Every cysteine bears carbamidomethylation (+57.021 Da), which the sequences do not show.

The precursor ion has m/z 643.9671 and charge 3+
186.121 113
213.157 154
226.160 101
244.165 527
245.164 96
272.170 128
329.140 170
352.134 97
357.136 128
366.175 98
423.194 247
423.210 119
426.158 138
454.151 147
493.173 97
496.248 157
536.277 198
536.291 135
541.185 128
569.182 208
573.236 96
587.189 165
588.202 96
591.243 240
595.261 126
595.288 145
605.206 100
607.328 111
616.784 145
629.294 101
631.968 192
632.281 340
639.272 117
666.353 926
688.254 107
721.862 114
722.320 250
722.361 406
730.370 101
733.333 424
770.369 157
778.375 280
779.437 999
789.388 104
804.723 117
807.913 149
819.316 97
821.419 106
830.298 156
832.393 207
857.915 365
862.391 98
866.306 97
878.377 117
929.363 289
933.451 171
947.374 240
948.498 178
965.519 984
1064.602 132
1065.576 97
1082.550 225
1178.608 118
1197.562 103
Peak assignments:
244.165  y2
496.248  y4
666.353  y6
779.437  y7
965.519  y8
1064.602  y9
778.375  y13^2
605.206  b6
866.306  b8
948.498  y8-NH3
357.136  b4-H2O
587.189  b6-H2O
947.374  b9-H2O
366.175  internal LHD
423.194  internal GLHD
Shortlist:
  ESGTDDFNVWIGLHDPK (confidence 0.99)
Modified residues: none
Molecular formula: C86H124N22O29
Theoretical neutral mass: 1928.8905 Da
Precursor error: -5.7 ppm
Cleavages seen: 8 of 16
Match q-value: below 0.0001
Observed mass: 1928.879 Da
Order taken from the database: E1-T4, F7-N8, G12-L13, H14-D15, P16-K17

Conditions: Material from Homo sapiens was analysed. Conditions of this sample: material: esophagogastric junction tissue. The proteins underwent trypsin digestion. Which instrument? autoflex.